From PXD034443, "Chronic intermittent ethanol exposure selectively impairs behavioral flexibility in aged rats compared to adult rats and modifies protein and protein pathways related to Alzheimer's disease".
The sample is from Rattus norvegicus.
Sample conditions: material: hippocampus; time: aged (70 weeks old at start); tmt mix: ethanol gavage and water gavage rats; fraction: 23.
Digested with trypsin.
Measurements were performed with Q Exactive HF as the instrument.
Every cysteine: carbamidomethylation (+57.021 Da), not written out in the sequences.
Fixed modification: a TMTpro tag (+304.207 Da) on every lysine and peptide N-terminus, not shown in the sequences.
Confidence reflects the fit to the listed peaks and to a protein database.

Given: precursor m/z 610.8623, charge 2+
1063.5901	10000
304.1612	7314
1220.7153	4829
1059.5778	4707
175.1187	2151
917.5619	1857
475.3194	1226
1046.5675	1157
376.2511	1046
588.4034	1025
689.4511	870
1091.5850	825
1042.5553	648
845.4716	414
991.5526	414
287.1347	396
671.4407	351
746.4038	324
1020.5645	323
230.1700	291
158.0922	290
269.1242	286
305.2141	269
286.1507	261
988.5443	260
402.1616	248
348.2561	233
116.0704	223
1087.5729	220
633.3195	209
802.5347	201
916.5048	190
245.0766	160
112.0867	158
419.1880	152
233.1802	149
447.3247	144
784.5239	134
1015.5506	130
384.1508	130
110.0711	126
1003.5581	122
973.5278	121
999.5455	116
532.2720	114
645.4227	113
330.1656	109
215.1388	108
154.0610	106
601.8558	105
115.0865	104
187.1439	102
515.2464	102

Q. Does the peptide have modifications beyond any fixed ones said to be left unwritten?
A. No, none to report.

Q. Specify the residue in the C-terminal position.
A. R, arginine.

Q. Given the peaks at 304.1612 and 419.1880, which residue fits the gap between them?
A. They sit 115.0268 apart, and that matches aspartate (D) (residue mass 115.0269).

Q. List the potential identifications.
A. AVLTLDER
Probability correct: 0.99
Competing matches: none found

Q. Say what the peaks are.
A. 112.09 imm R-NH3, 158.09 y1-NH3+, 175.12 y1+, 187.14 internal-LT-CO, 215.14 internal-LT, 245.08 internal-DE, 286.15 y2-H2O+, 287.13 y2-NH3+, 304.16 y2+, 305.21 tag ion, 330.17 internal-TLD, 348.26 a1+, 376.25 b1+, 402.16 y3-NH3+, 419.19 y3+, 447.32 a2+, 475.32 b2+, 515.25 y4-NH3+, 532.27 y4+, 588.40 b3+, 601.86 prec-H2O++, 633.32 y5+, 671.44 b4-H2O+, 689.45 b4+, 746.40 y6+, 784.52 b5-H2O+, 802.53 b5+, 845.47 y7+, 917.56 b6+, 1220.72 prec+

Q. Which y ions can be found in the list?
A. y1, y2, y3, y4, y5, y6 and y7.

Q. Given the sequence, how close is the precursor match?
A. The computed m/z is 610.8621; the error is therefore +0.3 ppm.

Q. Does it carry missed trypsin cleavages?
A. No missed cleavages.

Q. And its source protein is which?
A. Alpha-1-antiproteinase (Serpina1, P17475), residues 354 to 361.